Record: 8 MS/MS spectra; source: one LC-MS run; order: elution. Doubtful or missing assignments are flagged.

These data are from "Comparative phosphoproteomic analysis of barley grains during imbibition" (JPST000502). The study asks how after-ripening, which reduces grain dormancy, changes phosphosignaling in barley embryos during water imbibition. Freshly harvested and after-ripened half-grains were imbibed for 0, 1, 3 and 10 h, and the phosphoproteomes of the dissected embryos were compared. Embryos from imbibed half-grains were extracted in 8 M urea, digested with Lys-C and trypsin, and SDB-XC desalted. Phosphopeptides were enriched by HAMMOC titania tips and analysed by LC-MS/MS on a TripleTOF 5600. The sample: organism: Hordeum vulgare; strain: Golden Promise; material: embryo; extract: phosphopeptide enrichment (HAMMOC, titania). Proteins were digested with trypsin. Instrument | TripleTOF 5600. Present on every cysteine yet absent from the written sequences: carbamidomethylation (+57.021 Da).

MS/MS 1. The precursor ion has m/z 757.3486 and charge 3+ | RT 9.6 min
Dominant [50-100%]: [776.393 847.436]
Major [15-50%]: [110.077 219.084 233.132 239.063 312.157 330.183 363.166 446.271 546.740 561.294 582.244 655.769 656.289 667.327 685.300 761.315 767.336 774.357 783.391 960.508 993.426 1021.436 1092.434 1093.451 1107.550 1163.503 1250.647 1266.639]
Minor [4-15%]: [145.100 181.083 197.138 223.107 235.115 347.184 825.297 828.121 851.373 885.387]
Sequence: ADRDESSPYAAM(+15.99)LASQDVATR
Probability correct: 90%
Other contenders: none close
PTMs: oxidation on M12 | Mass error: -1.8 ppm | Order not fixed by the main ion series: A1-S7, P8-Y9, S15-Q16, V18-R21
Marked peaks:
y7	776.39
y8	847.44
b7	761.32
y9	960.51
y10	1107.55
b12²⁺	655.77
y4	446.27
b11²⁺	582.24
b10²⁺	546.74
y5	561.29
b11	1163.50
y3-NH3	330.18
a9	993.43
b9	1021.44

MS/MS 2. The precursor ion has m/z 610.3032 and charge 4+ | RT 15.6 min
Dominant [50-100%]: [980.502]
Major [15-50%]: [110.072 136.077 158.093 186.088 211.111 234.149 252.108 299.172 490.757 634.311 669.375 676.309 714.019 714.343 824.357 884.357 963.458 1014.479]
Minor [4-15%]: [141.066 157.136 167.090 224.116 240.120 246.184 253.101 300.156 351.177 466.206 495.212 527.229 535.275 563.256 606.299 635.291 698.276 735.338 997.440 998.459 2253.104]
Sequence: NAIIWGNHSSSQYPDVNHATVK
Probability correct: 90%
Other contenders: none close
PTMs: none | Mass error: +2.5 ppm | Order not fixed by the main ion series: N1-A2, W5-Y13, P14-V16, N17-T20, V21-K22
Marked peaks:
y9	980.50
b3	299.17
imm(H)	110.07
imm(Y)	136.08
y9²⁺	490.76
a2	158.09
b2	186.09
internal-NH	252.11
y6	669.38
y19³⁺	714.02
y18³⁺	676.31
y13-H2O²⁺	714.34
internal-DVNH	466.21
internal-WGNH	495.21
y20	2253.10
y2	246.18
internal-VNH	351.18
internal-NH-CO	224.12
internal-PDVNH	563.26

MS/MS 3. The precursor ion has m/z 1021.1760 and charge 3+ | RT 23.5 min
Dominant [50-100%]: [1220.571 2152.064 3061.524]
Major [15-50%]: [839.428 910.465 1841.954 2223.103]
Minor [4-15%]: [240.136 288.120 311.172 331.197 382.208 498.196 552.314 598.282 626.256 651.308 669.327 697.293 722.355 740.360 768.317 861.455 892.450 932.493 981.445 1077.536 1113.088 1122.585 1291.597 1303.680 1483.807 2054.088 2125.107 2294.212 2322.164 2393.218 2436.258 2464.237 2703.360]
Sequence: TADAPAAAAVAPPAREPAAAAPAAAAAAAGAS(+79.97)PSK
Probability correct: 90%
Other contenders: none close
PTMs: phosphorylation on S32 | Mass error: +1.0 ppm | Order not fixed by the main ion series: T1-D3, P12-A20, P22-A24, G30-A31, P33-K35
Marked peaks:
parent	3061.52
y14	1220.57
y24	2152.06
b11	910.47
b21	1841.95
y25	2223.10
b10	839.43
y24-H3PO4	2054.09
y26	2322.16
y27	2393.22
y28	2464.24
y31	2703.36
b11-H2O	892.45
y6	626.26
b9	740.36
y3	331.20
y15	1291.60
y7	697.29
y14-H3PO4	1122.59
b7	598.28
y8	768.32
internal-PAAAA	382.21
y11	981.45
internal-APAA	311.17
b9-H2O	722.36
b8	669.33
b29	2436.26
y4	498.20
y25-H3PO4	2125.11
b3	288.12
b27	2294.21
internal-APA	240.14
b8-H2O	651.31
y30²⁺	1303.68

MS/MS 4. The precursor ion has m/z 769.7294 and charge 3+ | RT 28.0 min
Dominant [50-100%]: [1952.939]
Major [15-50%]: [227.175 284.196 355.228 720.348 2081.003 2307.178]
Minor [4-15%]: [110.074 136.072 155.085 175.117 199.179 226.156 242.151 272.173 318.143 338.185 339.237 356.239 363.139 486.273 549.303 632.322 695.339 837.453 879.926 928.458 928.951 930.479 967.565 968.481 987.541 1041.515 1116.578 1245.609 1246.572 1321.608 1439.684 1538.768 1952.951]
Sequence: LIGAPPGYVGHEEGGQLTEQVR
Probability correct: 99%
Other contenders: none close
PTMs: none | Mass error: +0.4 ppm | Order not fixed by the main ion series: G7-Y8, G10-H11, G14-V21
Marked peaks:
parent	2307.18
y20	2081.00
b3	284.20
y13²⁺	720.35
b2	227.18
b4	355.23
a2	199.18
y13	1439.68
y10	1116.58
y9	987.54
internal-QL	242.15
y16²⁺	879.93
y18	1952.95
internal-PGY	318.14
y11	1245.61
y17²⁺	928.46
y18-NH3²⁺	968.48
y14	1538.77
y1	175.12

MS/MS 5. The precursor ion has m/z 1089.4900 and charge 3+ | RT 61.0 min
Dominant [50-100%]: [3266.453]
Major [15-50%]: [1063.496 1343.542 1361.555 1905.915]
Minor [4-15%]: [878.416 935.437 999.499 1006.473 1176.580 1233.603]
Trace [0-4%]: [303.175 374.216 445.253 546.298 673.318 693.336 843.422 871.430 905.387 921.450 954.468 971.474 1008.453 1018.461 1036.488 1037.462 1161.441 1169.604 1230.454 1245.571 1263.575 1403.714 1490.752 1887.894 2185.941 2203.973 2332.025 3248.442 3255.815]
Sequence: ASS(+79.97)PPHGDAGGFSIPGSSSSGLGLGAGGQM(+15.99)TAAQR
Probability correct: 70%
Other contenders: AS(+79.97)SPPHGDAGGFSIPGSSSSGLGLGAGGQM(+15.99)TAAQR (20%)
Marked peaks (best match):
parent	3266.45
y21	1905.92
y11	1063.50
b14	1361.56
b14-H2O	1343.54
y9	935.44
y13	1233.60
y10	1006.47
y8	878.42
y11-CH4SO	999.50
y12	1176.58
b24	2203.97
y3	374.22
b26	2332.03
b13-H2O	1230.45
y6	693.34
y15	1403.71
y4	445.25
y13-CH4SO	1169.60
b14-H3PO4	1263.58
y5	546.30
b12	1161.44
y16	1490.75
y2	303.18
y21-H2O	1887.89
b24-H2O	2185.94

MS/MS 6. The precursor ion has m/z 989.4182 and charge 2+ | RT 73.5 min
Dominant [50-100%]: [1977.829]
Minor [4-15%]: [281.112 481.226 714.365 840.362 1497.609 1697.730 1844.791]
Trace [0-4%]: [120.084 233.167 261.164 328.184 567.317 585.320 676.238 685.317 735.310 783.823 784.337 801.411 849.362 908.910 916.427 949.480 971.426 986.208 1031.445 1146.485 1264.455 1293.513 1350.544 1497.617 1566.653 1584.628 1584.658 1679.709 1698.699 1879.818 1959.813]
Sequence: VVEKEESDDDM(+15.99)GFSLFD
Probability correct: 99%
Other contenders: none close
PTMs: oxidation on M11 | Mass error: +1.1 ppm | Order not fixed by the main ion series: V1-E3, K4-E5
Marked peaks:
parent	1977.83
y2	281.11
b16	1844.79
b6	714.37
b13	1497.61
b15	1697.73
y4	481.23
b15-H2O²⁺	840.36
y11	1264.46
b12	1350.54
b9	1031.45
b11	1293.51
b14-H2O²⁺	783.82
b8	916.43
b10	1146.49
b14-H2O	1566.65
b15²⁺	849.36
b7	801.41
b5	585.32
b15-H2O	1679.71
y6	685.32
b3	328.18
b5-H2O	567.32
b14	1584.63

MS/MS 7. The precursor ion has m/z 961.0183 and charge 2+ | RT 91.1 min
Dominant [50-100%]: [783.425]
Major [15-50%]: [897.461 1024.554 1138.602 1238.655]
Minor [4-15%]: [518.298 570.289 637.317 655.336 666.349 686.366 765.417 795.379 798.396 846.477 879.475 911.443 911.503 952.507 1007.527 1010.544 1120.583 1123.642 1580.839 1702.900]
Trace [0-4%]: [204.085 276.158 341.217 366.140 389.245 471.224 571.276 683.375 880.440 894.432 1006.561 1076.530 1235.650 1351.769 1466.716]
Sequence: VLQNDIDLLNPPAELEK
Probability correct: 99%
Other contenders: none close
PTMs: none | Mass error: +0.9 ppm | Order not fixed by the main ion series: V1-Q3, N4-D5, P12-E14, E16-K17
Marked peaks:
y7	783.43
y8	897.46
b10	1138.60
y11	1238.66
b9	1024.55
y9	1010.54
y6	686.37
b7	798.40
y10	1123.64
y14	1580.84
parent-NH3²⁺	952.51
b10-H2O	1120.58
b5	570.29
b9-NH3	1007.53
y7-H2O	765.42
b6-NH3	666.35
internal-PPAELE	637.32
y12	1351.77
y3	389.25
b9-H2O	1006.56
y8-NH3	880.44
b11	1235.65
y2	276.16
b3	341.22
b6	683.38

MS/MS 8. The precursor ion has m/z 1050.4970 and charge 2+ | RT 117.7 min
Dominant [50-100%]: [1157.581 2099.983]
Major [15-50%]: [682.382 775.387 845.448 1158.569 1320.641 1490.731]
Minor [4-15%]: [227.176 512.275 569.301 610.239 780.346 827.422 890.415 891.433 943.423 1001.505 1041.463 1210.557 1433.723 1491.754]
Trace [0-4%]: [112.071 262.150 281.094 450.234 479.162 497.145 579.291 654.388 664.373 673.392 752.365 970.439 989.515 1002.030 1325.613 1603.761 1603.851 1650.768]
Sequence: S(+79.97)ISELGIYPAVDPLDSTSR
Probability correct: 90%
Other contenders: SIS(+79.97)ELGIYPAVDPLDSTSR (5%)
PTMs: phosphorylation on S1 | Mass error: -1.4 ppm | Order not fixed by the main ion series: S1-I2, S3-E4, P9-V11, P13-D15, S16-T17, S18-R19
Marked peaks (best match):
parent	2099.98
y11	1157.58
y12	1320.64
y7	775.39
b8-H3PO4	845.45
y14	1490.73
b7-H3PO4	682.38
y8	890.42
b6-H3PO4	569.30
b11	1210.56
b7	780.35
b5-H3PO4	512.28
y13	1433.72
b5	610.24
b8	943.42
parent-H3PO4²⁺	1001.51
y15	1603.85
y4	450.23
b12	1325.61
y11²⁺	579.29
b15	1650.77
b2	281.09
b4-H2O	479.16
y2	262.15